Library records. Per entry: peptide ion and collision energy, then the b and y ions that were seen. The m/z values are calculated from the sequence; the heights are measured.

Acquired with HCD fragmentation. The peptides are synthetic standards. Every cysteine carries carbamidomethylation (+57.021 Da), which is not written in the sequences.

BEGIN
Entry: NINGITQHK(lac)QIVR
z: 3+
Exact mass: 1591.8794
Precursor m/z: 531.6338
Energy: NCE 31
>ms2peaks
	175.119 | 64 <y1>
	228.134 | 41 <b2>
	274.187 | 17 <y2>
	342.177 | 3 <b3>
	358.227 | 1 <y5^2>
	387.271 | 17 <y3>
	399.199 | 4 <b4>
	426.756 | 17 <y6^2>
	490.785 | 4 <y7^2>
	515.330 | 41 <y4>
	541.309 | 56 <y8^2>
	597.851 | 9 <y9^2>
	626.362 | 43 <y10^2>
	660.357 | 2 <b11^2>
	683.383 | 100 <y11^2>
	715.446 | 39 <y5>
	739.926 | 7 <y12^2>
	852.505 | 39 <y6>
	980.564 | 20 <y7>
	1081.611 | 35 <y8>
	1194.695 | 1 <y9>
END

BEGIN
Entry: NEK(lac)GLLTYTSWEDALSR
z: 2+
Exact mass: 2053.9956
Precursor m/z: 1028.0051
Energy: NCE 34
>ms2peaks
	175.119 | 100 <y1>
	244.093 | 26 <b2>
	262.151 | 16 <y2>
	444.209 | 44 <b3>
	446.272 | 56 <y4>
	482.230 | 30 <y8^2>
	501.230 | 34 <b4>
	876.421 | 23 <y7>
	963.453 | 42 <y8>
	1064.501 | 51 <y9>
	1227.564 | 54 <y10>
	1328.612 | 99 <y11>
	1441.696 | 51 <y12>
	1611.801 | 54 <y14>
END

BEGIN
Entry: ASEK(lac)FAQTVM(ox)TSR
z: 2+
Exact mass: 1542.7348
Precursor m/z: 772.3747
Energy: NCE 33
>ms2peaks
	159.076 | 6 <b2>
	175.119 | 23 <y1>
	262.151 | 15 <y2>
	288.119 | 7 <b3>
	363.199 | 17 <y3>
	488.235 | 24 <b4>
	510.234 | 26 <y4>
	591.279 | 4 <b10^2>
	609.302 | 23 <y5>
	635.304 | 8 <b5>
	710.350 | 52 <y6>
	838.409 | 55 <y7>
	909.446 | 100 <y8>
	1056.514 | 87 <y9>
	1256.630 | 15 <y10>
	1385.673 | 3 <y11>
END

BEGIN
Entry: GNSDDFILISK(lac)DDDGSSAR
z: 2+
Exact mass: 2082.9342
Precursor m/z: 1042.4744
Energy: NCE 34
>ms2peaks
	172.072 | 4 <b2>
	175.119 | 34 <y1>
	246.156 | 3 <y2>
	333.188 | 5 <y3>
	374.131 | 6 <b4>
	477.242 | 44 <y5>
	489.158 | 6 <b5>
	592.269 | 24 <y6>
	636.226 | 5 <b6>
	689.330 | 5 <b12^2>
	707.295 | 17 <y7>
	749.310 | 5 <b7>
	822.322 | 22 <y8>
	1022.439 | 24 <y9>
	1109.471 | 100 <y10>
	1222.555 | 50 <y11>
	1335.639 | 76 <y12>
	1377.653 | 11 <b12>
	1448.723 | 15 <y13>
END

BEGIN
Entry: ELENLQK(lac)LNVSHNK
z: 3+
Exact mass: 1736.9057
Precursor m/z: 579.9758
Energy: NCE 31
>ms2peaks
	131.081 | 2 <y2^2>
	147.113 | 100 <y1>
	243.134 | 28 <b2>
	261.156 | 32 <y2>
	292.661 | 3 <y5^2>
	349.683 | 3 <y6^2>
	398.215 | 21 <y3>
	406.225 | 13 <y7^2>
	464.243 | 3 <b7^2>
	485.247 | 54 <y4>
	506.283 | 32 <y8^2>
	570.312 | 23 <y9^2>
	584.315 | 28 <y5>
	599.304 | 3 <b5>
	626.854 | 23 <y10^2>
	683.875 | 27 <y11^2>
	698.358 | 43 <y6>
	727.362 | 5 <b6>
	739.386 | 9 <b12^2>
	748.397 | 18 <y12^2>
	804.939 | 5 <y13^2>
	811.442 | 36 <y7>
	927.478 | 5 <b7>
	1011.558 | 34 <y8>
	1139.617 | 8 <y9>
	1252.701 | 4 <y10>
END

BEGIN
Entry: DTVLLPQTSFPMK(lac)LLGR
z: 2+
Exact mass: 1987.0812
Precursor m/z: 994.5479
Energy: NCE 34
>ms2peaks
	175.119 | 9 <y1>
	217.082 | 8 <b2>
	232.140 | 3 <y2>
	316.150 | 47 <b3>
	345.224 | 4 <y3>
	429.234 | 21 <b4>
	458.309 | 3 <y4>
	517.297 | 1 <y8^2>
	542.318 | 2 <b5>
	658.425 | 1 <y5>
	723.892 | 4 <y12^2>
	780.434 | 1 <y13^2>
	789.465 | 1 <y6>
	886.511 | 21 <y15^2>
	886.518 | 21 <y7>
	1033.586 | 8 <y8>
	1102.578 | 1 <b10>
	1120.618 | 12 <y9>
	1199.631 | 3 <b11>
	1221.666 | 14 <y10>
	1349.725 | 4 <y11>
	1446.777 | 100 <y12>
	1559.861 | 7 <y13>
	1672.945 | 1 <y14>
END

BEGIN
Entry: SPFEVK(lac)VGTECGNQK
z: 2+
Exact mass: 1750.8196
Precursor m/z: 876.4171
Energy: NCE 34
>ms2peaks
	147.113 | 10 <y1>
	185.092 | 44 <b2>
	275.171 | 7 <y2>
	332.160 | 48 <b3>
	389.214 | 13 <y3>
	430.232 | 9 <b7^2>
	446.236 | 26 <y4>
	461.203 | 100 <b4>
	560.271 | 33 <b5>
	760.388 | 24 <b6>
	859.456 | 21 <b7>
	893.378 | 22 <y8>
END

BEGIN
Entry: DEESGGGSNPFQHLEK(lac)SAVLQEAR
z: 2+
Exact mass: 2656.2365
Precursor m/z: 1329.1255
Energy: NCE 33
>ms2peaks
	175.119 | 95 <y1>
	245.077 | 20 <b2>
	246.156 | 60 <y2>
	375.199 | 24 <y3>
	503.257 | 43 <y4>
	575.194 | 16 <b6>
	616.341 | 78 <y5>
	715.410 | 29 <y6>
	786.447 | 52 <y7>
	873.479 | 81 <y8>
	912.984 | 39 <y15^2>
	1073.595 | 80 <y9>
	1202.638 | 88 <y10>
	1315.722 | 100 <y11>
	1342.529 | 28 <b13>
	1452.781 | 86 <y12>
	1455.614 | 23 <b14>
	1580.839 | 30 <y13>
	1784.772 | 15 <b16>
	1824.960 | 27 <y15>
END

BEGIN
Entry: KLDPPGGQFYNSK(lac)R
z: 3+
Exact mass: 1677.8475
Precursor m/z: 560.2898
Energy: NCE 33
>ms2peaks
	175.119 | 19 <y1>
	231.637 | 1 <y3^2>
	242.186 | 2 <b2>
	276.163 | 3 <b5^2>
	304.674 | 4 <b6^2>
	333.184 | 3 <b7^2>
	357.213 | 26 <b3>
	370.190 | 4 <y5^2>
	375.235 | 6 <y2>
	397.214 | 2 <b8^2>
	443.725 | 2 <y6^2>
	454.266 | 10 <b4>
	462.267 | 30 <y3>
	470.748 | 6 <b9^2>
	552.280 | 9 <b10^2>
	576.310 | 100 <y4>
	608.340 | 10 <b6>
	613.302 | 5 <y10^2>
	652.817 | 1 <b12^2>
	661.828 | 9 <y11^2>
	665.362 | 19 <b7>
	739.373 | 84 <y5>
	793.420 | 48 <b8>
	886.442 | 46 <y6>
	940.489 | 27 <b9>
	1103.552 | 3 <b10>
	1128.543 | 2 <y9>
END

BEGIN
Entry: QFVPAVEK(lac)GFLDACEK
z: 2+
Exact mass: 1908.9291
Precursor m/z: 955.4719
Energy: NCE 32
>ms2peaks
	147.113 | 11 <y1>
	276.134 | 100 <b2>
	375.203 | 70 <b3>
	472.255 | 4 <b4>
	543.293 | 6 <b5>
	588.308 | 1 <b10^2>
	642.361 | 3 <b6>
	771.404 | 1 <b7>
	817.898 | 2 <b14^2>
	817.908 | 2 <y14^2>
	939.424 | 10 <y8>
	971.520 | 1 <b8>
	1139.540 | 1 <y9>
	1175.609 | 1 <b10>
	1268.583 | 1 <y10>
	1288.694 | 1 <b11>
	1403.721 | 1 <b12>
	1438.688 | 1 <y12>
END

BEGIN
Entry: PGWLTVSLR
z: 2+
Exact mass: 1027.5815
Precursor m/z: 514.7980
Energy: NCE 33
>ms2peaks
	155.081 | 7 <b2>
	175.119 | 100 <y1>
	288.203 | 6 <y2>
	341.161 | 11 <b3>
	375.235 | 3 <y3>
	474.303 | 3 <y4>
	575.351 | 22 <y5>
	688.435 | 20 <y6>
	874.515 | 12 <y7>
	931.536 | 24 <y8>
END

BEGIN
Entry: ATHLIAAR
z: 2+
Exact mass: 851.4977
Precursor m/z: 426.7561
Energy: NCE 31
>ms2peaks
	173.092 | 5 <b2>
	175.119 | 44 <y1>
	246.156 | 5 <y2>
	304.182 | 1 <b6^2>
	310.151 | 28 <b3>
	317.193 | 20 <y3>
	340.714 | 100 <y6^2>
	391.238 | 18 <y7^2>
	423.235 | 10 <b4>
	430.277 | 61 <y4>
	536.319 | 2 <b5>
	543.361 | 75 <y5>
	607.356 | 2 <b6>
	680.420 | 16 <y6>
	781.468 | 2 <y7>
END

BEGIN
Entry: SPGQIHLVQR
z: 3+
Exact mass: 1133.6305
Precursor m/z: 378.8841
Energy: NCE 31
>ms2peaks
	175.119 | 39 <y1>
	185.092 | 28 <b2>
	242.114 | 2 <b3>
	303.178 | 26 <y2>
	310.661 | 4 <b6^2>
	326.698 | 25 <y5^2>
	367.203 | 2 <b7^2>
	383.240 | 26 <y6^2>
	402.246 | 46 <y3>
	475.780 | 100 <y8^2>
	483.256 | 6 <b5>
	515.330 | 63 <y4>
	524.307 | 40 <y9^2>
	620.315 | 3 <b6>
	652.389 | 43 <y5>
	765.473 | 17 <y6>
	893.532 | 3 <y7>
	950.553 | 2 <y8>
END